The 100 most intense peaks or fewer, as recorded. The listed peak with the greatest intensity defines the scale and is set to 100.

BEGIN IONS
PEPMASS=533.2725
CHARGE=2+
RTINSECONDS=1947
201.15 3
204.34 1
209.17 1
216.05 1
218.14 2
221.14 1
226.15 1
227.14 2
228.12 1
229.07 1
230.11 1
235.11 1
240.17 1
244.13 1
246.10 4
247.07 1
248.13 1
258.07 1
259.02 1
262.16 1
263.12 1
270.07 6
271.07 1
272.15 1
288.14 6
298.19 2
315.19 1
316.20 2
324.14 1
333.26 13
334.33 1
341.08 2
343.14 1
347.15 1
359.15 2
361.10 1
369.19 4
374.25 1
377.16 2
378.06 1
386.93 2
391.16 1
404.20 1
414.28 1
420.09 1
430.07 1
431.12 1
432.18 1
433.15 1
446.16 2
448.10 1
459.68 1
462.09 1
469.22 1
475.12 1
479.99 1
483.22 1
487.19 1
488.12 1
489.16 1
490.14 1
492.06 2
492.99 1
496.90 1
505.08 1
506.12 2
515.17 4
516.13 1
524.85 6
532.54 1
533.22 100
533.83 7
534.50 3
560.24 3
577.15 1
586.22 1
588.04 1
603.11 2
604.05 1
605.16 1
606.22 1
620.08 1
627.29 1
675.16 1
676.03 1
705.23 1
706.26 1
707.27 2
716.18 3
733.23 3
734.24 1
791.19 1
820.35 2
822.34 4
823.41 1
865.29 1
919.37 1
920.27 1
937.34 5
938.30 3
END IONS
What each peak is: 216.05 -> a2+ | 244.13 -> b2+ | 333.26 -> y2+ | 391.16 -> b3+ | 446.16 -> y3+ | 489.16 -> b4-NH3+ | 506.12 -> b4+ | 560.24 -> y4+ | 675.16 -> y5+ | 733.23 -> b6+ | 734.24 -> b6+ M+1 | 822.34 -> y6+ | 823.41 -> y6+ M+1 | 919.37 -> b7+ | 920.27 -> b7+ M+1 | 937.34 -> y7+ | 938.30 -> y7+ M+1
Rank 1: KDFDNIWK
P(correct): 99%
Other possibilities: none found
Chemical formula: C50H72N12O14
Mass error: +1.3 ppm
Intensity explained: 16%
Backbone bonds with an ion: 7 of 7
Taxon: Bacillus subtilis
Order taken from the database: none

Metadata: The sample derives from Bacillus subtilis subsp. subtilis NCIB 3610 = ATCC 6051 = DSM 10. Conditions of this sample: strain: NCIB 3610; material: pellicle biofilm cells; time: 32 h. Proteins were digested with trypsin. The data were collected using HCD fragmentation. The fragment scans are low resolution (about ±0.5 m/z).